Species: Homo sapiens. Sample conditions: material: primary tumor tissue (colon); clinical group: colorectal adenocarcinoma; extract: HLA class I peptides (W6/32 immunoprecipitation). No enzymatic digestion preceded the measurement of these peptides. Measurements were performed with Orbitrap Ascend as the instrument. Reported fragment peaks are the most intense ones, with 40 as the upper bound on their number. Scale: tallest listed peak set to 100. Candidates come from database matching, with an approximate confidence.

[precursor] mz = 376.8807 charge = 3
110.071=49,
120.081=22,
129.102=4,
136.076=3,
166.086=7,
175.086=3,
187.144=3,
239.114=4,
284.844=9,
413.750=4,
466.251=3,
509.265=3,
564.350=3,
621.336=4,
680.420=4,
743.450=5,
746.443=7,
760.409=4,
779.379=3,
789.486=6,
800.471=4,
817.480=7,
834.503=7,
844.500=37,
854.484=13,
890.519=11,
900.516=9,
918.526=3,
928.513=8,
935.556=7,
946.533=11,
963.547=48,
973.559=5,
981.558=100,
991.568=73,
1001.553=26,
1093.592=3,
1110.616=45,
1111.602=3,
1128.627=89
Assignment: HTLRVRAEF
How sure: very high, 99%
PTMs: none; Elemental formula: C50H81N17O13; Theoretical neutral mass: 1127.6200 Da; Bond coverage: 5 of 8; Protein match: Interleukin-10 receptor subunit beta (IL10RB, Q08334); Location: 85-93; Taxon: Homo sapiens; Observed mass: 1127.620 Da
Peaks accounted for:
1128.627,precursor
991.568,y8
110.071,immonium H
963.547,b8
120.081,immonium F
890.519,y7
166.086,y1
834.503,b7
935.556,a8
746.443,b6-17
817.480,b7-17
973.559,y8-18
239.114,b2
621.336,y5
760.409,y6-17